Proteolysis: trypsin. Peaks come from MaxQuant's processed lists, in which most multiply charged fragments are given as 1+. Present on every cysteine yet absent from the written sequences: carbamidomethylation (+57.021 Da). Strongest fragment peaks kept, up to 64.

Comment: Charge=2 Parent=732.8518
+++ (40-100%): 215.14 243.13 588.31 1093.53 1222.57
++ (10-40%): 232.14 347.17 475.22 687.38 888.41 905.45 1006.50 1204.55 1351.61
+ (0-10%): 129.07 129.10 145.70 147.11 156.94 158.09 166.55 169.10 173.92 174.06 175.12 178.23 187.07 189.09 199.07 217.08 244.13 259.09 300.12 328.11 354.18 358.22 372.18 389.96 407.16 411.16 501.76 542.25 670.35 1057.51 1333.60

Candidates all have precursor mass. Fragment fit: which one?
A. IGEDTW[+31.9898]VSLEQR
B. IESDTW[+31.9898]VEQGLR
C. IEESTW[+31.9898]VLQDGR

C, sequence IEESTW[+31.9898]VLQDGR. Totals of matched b and y ions: 2 for A, 4 for B and 13 for C.

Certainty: 90%
Matched peaks: y1-NH3 = 158.09, y1 = 175.12, internal ST = 189.09, internal ES-H2O = 199.07, a2 = 215.14, internal ES = 217.08, y2 = 232.14, b2 = 243.13, internal EE = 259.09, y3 = 347.17, b3 = 372.18, internal STW[+31.9898] = 407.16, y4 = 475.22, b5-H2O = 542.25, y5 = 588.31, y6-NH3 = 670.35, y6 = 687.38, y7-NH3 = 888.41, y7 = 905.45, y8 = 1006.50, y9 = 1093.53, y10-H2O = 1204.55, y10 = 1222.57, y11-H2O = 1333.60, y11 = 1351.61